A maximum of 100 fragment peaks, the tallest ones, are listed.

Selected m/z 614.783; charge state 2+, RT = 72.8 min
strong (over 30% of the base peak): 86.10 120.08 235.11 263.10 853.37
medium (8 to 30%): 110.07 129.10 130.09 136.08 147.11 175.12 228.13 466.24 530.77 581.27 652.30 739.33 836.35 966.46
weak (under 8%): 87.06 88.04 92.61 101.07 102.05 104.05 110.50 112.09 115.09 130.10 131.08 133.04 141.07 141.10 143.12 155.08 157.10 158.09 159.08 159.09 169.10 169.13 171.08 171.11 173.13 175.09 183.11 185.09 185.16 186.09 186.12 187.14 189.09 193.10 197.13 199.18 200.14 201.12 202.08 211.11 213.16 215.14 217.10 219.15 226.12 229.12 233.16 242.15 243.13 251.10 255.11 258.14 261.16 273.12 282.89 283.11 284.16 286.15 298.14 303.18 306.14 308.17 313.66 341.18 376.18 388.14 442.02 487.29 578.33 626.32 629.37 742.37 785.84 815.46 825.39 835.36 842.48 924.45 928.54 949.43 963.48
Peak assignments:
Imm-L/I 86.10
Imm-N 87.06
a1 88.04
Imm-Q 101.07
Imm-R-NH3 112.09
Imm-F 120.08
int(SA-CO) 131.08
Imm-Y 136.08
int(SA-H2O) 141.07
y1-NH3 158.09
int(SA) 159.08
y1 175.12
int(LN-CO) 200.14
int(NS) 202.08
int(LN) 228.13
int(FL-CO) 233.16
a2 235.11
int(NSA-H2O) 255.11
int(FL) 261.16
b2 263.10
int(NSA) 273.12
y2-NH3 286.15
y2 303.18
b3 376.18
int(NSAD) 388.14
y3 466.24
y4 581.27
y5 652.30
y6 739.33
y7-H2O 835.36
y7-NH3 836.35
y7 853.37
y8-NH3 949.43
y8 966.46
Likeliest peptide: DFLNSADYQR (0.99)
Elemental formula: C53H77N15O19
Share of listed intensity explained: 66%
Cleavages seen: 8 of 9
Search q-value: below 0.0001
Source protein: mitogen-activated protein kinase kinase kinase (MAP3K6, A0A671XJC7)
Observed mass: 1227.551 Da
Residues the ladder does not order: D1-F2

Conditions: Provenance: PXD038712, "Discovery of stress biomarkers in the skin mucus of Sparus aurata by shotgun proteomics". Species of origin: Sparus aurata. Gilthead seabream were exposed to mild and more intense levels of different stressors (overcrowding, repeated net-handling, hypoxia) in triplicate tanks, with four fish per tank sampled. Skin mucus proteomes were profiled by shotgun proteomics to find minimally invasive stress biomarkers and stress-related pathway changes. Sample details: material: skin mucus; treatment: repeated net-handling. The proteins had been digested by trypsin. Recorded on Q Exactive.